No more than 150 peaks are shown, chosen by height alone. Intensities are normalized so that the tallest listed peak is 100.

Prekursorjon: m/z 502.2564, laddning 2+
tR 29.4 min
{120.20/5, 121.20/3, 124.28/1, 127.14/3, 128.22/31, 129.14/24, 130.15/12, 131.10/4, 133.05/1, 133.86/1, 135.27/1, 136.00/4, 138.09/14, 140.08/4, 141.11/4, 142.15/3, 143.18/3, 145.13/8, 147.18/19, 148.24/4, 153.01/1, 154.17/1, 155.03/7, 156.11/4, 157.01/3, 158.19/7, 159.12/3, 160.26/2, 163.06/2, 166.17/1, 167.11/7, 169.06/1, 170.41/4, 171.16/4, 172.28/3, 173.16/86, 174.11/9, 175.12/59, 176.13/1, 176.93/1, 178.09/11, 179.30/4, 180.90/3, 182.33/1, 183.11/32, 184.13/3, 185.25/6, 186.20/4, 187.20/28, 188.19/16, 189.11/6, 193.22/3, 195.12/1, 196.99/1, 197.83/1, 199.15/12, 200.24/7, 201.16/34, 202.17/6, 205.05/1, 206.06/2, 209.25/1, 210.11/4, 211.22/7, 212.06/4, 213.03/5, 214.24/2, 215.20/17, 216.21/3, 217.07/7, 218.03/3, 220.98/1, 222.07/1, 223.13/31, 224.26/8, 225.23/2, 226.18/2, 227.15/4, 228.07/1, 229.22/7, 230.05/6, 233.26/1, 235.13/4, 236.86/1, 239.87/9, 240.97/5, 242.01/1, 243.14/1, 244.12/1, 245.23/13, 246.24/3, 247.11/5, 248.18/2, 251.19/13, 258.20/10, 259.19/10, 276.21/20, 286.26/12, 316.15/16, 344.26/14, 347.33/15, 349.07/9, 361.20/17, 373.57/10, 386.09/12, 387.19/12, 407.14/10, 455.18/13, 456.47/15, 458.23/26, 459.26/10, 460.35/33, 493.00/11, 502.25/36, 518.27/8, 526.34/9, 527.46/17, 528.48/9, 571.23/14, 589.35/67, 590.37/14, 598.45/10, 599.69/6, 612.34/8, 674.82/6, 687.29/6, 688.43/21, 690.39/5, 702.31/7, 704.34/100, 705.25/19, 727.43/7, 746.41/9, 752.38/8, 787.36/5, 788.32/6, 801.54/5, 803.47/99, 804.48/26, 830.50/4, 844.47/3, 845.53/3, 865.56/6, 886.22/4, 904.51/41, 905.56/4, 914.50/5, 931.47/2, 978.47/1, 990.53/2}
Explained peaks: 175.12 [y1]; 361.20 [y3]; 460.35 [y4]; 589.35 [y5]; 704.34 [y6]; 803.47 [y7]; 904.51 [y8]; 201.16 [b2]; 687.29 [y6-NH3]; 183.11 [b2-H2O]; 526.34 [b5-H2O]; 173.16 [a2]; 590.37 [y5 isotope]; 705.25 [y6 isotope]; 804.48 [y7 isotope]; 905.56 [y8 isotope]
Suggested sequence: VTVDEVADR, confident
Modified residues: none
Theoretical neutral mass: 1002.4982 Da
Error: +0.1 ppm
Intensity explained: 41%
Protein: Octanoyltransferase (lipB, A0R074)
Protein positions: 196-204
Precursor neutral mass: 1002.498 Da
Residues whose order the peaks leave open: A7-D8

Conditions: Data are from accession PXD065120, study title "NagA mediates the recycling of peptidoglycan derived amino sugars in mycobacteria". The analysed material came from Mycolicibacterium smegmatis. Experimental condition: material: whole cells; medium: Middlebrook 7H9; time: mid-exponential phase (OD600 0.8); genotype: wild type. Cleavage enzyme: trypsin. Acquisition instrument: Orbitrap Fusion. MS2 resolution: low (0.5 m/z tolerance).